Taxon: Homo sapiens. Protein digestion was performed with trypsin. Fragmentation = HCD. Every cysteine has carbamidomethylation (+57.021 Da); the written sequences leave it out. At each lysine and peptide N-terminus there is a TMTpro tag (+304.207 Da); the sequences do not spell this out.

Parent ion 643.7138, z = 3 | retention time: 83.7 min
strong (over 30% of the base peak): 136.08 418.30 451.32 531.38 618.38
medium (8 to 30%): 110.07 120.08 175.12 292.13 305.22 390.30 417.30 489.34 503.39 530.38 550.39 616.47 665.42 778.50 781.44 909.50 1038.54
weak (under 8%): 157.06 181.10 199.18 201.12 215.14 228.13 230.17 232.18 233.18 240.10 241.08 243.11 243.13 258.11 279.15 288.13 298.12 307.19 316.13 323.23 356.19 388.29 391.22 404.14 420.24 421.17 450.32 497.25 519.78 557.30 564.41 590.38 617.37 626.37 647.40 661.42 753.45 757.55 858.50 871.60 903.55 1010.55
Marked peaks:
mz,ion
451.32,y1
550.39,y2
665.42,y3
778.50,y4
418.30,b1
489.34,b2
618.38,b3
781.44,b4
909.50,b5
1038.54,b6
647.40,y3-H2O
390.30,a1
590.38,a3
753.45,a4
1010.55,a6
215.14,int. EL-CO
240.10,int. QE-H2O
243.13,int. EL
258.11,int. QE
292.13,int. YQ
421.17,int. EYQ
136.08,imm. Y
305.22,whole tag
Best hit: LAEYQELLDVK - 0.99
PTMs: only the fixed ones; Mass error: +4.1 ppm; Matched intensity: 59%; Bonds covered: 10 of 10; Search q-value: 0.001; Source protein: Lamin-B2 (LMNB2, Q03252); Protein positions: 371-381; Organism: Homo sapiens; Neutral mass: 1928.120 Da; Specificity: one end was not made by the enzyme; Order not shown by the fragments: none